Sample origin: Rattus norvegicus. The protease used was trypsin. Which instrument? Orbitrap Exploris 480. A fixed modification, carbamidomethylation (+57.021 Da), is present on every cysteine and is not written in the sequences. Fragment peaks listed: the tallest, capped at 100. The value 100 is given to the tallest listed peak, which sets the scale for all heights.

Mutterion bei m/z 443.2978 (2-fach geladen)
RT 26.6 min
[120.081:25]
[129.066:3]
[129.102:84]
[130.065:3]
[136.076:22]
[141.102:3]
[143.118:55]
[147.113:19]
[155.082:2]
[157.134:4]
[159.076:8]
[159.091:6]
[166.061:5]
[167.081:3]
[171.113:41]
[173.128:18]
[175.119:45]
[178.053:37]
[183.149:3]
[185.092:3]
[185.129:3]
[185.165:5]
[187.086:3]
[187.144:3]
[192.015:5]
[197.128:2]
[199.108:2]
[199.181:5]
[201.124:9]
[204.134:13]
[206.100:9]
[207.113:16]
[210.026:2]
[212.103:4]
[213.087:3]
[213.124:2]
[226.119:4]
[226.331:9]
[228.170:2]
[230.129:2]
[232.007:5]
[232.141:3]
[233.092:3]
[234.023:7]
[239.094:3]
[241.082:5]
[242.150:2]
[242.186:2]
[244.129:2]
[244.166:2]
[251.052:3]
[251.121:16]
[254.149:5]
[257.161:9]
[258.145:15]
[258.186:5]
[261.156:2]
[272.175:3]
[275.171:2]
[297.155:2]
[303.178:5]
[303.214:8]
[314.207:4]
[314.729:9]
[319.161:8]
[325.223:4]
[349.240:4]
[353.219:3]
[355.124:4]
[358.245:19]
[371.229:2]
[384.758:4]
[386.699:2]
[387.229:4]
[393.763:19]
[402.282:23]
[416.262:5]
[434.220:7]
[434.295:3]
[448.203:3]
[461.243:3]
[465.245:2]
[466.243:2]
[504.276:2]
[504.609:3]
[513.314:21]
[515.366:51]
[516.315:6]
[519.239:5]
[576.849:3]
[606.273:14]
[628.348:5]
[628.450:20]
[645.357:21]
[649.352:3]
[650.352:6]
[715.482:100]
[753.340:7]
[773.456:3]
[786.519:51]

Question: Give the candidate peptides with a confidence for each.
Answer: VASLLVKR 0.99

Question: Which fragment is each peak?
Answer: a2 143.118, int. AS 159.076, b2 171.113, int. SL-CO 173.128, y1 175.119, int. SL 201.124, int. VK 228.170, b3 258.145, y4++ 258.186, y2 303.214, int. SLL 314.207, y5++ 314.729, y6-H2O++ 349.240, b4-H2O 353.219, y6++ 358.245, b4 371.229, y7-H2O++ 384.758, y7++ 393.763, y3 402.282, precursor-H2O++ 434.295, y4 515.366, y5 628.450, y6 715.482, y7 786.519

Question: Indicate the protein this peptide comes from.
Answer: Hypoxanthine-guanine phosphoribosyltransferase (Hprt1, P27605), residues 160 to 167 (other genes whose proteins hold it: 3).